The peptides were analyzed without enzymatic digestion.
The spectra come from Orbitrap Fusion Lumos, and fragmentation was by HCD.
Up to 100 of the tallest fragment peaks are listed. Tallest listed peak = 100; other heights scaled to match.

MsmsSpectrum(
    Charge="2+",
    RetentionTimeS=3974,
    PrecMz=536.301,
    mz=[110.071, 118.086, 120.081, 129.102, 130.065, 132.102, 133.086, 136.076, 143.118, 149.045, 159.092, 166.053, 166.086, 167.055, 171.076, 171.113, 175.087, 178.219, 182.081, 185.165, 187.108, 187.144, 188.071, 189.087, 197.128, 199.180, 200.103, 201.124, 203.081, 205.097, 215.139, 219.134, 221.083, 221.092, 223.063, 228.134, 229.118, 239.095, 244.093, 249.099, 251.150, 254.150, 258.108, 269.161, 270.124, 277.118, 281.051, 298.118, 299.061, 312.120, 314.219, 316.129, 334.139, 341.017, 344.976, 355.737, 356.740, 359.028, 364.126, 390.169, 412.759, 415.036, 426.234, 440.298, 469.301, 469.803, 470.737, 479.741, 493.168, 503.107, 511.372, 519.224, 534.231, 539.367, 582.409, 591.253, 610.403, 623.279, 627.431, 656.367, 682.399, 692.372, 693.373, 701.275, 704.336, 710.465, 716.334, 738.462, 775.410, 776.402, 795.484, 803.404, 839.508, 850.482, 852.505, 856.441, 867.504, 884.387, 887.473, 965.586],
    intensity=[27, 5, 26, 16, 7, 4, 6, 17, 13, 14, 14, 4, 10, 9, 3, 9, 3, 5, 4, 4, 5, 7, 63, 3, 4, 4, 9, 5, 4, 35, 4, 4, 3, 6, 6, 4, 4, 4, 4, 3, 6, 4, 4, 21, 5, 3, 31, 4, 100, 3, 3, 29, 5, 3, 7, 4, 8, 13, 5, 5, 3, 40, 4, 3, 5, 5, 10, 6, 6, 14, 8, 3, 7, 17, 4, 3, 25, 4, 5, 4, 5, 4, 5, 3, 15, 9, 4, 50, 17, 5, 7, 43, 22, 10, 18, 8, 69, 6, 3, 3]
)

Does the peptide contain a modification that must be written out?
No, there is none to report.

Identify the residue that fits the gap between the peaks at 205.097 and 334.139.
The gap comes to 129.042. The residue that fits is glutamate (E), residue mass 129.043.

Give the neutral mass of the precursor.
Take the m/z, subtract 1.00728, multiply what remains by 2, and you get 1070.587 Da.

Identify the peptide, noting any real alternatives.
AVRLVAQEW, probability 99%

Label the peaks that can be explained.
143.118 -> a(2) | 159.092 -> imm(W) | 171.113 -> b(2) | 205.097 -> y(1) | 316.129 -> y(2)-H2O | 334.139 -> y(2) | 440.298 -> b(4) | 511.372 -> a(5) | 539.367 -> b(5) | 582.409 -> a(6) | 610.403 -> b(6) | 710.465 -> a(7) | 738.462 -> b(7) | 839.508 -> a(8) | 850.482 -> b(8)-NH3 | 867.504 -> b(8)

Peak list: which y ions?
y1 and y2.

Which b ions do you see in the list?
b2, b4, b5, b6, b7 and b8.